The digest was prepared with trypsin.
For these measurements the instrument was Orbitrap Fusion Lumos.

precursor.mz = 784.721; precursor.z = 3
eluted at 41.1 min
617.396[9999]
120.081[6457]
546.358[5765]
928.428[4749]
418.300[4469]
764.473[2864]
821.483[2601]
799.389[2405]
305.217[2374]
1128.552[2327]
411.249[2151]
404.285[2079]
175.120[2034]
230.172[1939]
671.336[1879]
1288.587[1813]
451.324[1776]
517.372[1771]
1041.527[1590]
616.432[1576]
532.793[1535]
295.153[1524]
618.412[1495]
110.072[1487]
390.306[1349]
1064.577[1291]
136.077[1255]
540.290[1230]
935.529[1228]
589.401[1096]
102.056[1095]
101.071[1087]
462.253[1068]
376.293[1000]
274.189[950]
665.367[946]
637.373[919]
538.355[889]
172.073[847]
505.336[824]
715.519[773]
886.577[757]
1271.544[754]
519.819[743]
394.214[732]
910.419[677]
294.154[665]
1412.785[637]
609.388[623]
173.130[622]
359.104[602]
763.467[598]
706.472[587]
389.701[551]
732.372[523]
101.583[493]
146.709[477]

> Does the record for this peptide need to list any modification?
Reportable modification: yes; a TMTpro tag on the N-terminus and carbamidomethylation on C8.

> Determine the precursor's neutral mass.
2351.141 Da, the result of (m/z minus 1.00728) times 3.

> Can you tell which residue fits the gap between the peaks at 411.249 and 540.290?
Taking the difference yields 129.041, in agreement with glutamate (E), residue mass 129.043.

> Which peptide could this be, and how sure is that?
(+304.21)-LQAFGNEC(+57.02)SIEQMEHVR 0.99

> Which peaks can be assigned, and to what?
101.071 is immonium Q | 102.056 is immonium E | 110.072 is immonium H | 120.081 is immonium F | 172.073 is GN internal | 175.120 is y(1) | 274.189 is y(2) | 305.217 is whole tag | 390.306 is a(1) | 411.249 is y(3) | 418.300 is b(1) | 540.290 is y(4) | 546.358 is b(2) | 589.401 is a(3) | 617.396 is b(3) | 671.336 is y(5) | 764.473 is b(4) | 799.389 is y(6) | 821.483 is b(5) | 910.419 is y(7)-H2O | 928.428 is y(7) | 935.529 is b(6) | 1041.527 is y(8) | 1064.577 is b(7) | 1128.552 is y(9) | 1271.544 is y(10)-NH3 | 1288.587 is y(10)